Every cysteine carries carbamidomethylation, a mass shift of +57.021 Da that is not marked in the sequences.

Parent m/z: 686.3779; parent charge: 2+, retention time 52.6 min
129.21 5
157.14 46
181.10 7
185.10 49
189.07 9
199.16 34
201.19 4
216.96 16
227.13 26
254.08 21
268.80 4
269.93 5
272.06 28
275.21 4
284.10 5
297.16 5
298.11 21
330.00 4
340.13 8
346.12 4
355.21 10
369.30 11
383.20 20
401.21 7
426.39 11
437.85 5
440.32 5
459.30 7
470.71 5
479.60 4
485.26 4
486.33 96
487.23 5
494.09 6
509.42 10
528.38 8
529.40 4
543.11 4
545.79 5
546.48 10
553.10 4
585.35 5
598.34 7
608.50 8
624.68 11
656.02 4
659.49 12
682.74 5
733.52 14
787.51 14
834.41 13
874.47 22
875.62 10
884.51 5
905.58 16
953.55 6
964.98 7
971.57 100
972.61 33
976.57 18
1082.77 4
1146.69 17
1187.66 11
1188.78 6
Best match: AISEPSGALSLAGAK
Certainty: 0.99
Modifications: none | Precursor mass error: +0.5 ppm | Share of listed intensity explained: 60% | Cleavages seen: 10 of 14 | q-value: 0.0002 | Organism: Methylorubrum extorquens | Measured neutral mass: 1370.741 Da | Stretches of unproven order: A1-I2, G7-A8, G13-K15
Fragment ions:
mz,ion
129.21,y1-H2O
157.14,a2
185.10,b2
201.19,y2-NH3
254.08,b3-H2O
272.06,b3
275.21,y3
346.12,y4
383.20,b4-H2O
401.21,b4
437.85,y10++
459.30,y5
486.33,y11++
528.38,y6-H2O
546.48,y6
585.35,b6
659.49,y7
787.51,y9
874.47,y10
875.62,y10 isotope
953.55,y11-H2O
971.57,y11
972.61,y11 isotope
1187.66,y13
1188.78,y13 isotope

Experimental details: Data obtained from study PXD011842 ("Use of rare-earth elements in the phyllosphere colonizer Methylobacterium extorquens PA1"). The analysed material came from Methylorubrum extorquens PA1. Sample details: strain: PA1; material: bacterial cells. Protease: trypsin. The instrument in this experiment was Orbitrap Fusion; ions were fragmented by HCD. Fragment masses are of low resolution, good to about 0.5 m/z.